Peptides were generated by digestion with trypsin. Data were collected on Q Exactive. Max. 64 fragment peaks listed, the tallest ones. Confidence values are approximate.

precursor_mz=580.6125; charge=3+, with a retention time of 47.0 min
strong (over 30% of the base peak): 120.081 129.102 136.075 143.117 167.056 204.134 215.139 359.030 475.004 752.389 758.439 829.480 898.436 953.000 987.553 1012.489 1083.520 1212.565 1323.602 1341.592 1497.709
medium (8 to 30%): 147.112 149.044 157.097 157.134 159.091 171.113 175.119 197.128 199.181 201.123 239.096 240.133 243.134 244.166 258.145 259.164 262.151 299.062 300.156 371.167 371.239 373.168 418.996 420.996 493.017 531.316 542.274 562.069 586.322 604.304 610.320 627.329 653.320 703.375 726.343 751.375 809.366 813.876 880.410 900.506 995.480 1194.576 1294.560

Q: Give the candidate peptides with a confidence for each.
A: IEGVEEANFFREDGK (confidence 0.99)

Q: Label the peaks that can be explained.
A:
1497.709: y(13)
129.102: y(1)-18
1341.592: y(11)
215.139: a(2)
1012.489: y(8)
1323.602: y(11)-18
1212.565: y(10)
120.081: imm F
204.134: y(2)
898.436: y(7)
1083.520: y(9)
147.112: y(1)
751.375: y(6)
243.134: b(2)
300.156: b(3)
604.304: y(5)
813.876: y(14)^2+
542.274: y(9)^2+

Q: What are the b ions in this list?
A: b2 and b3.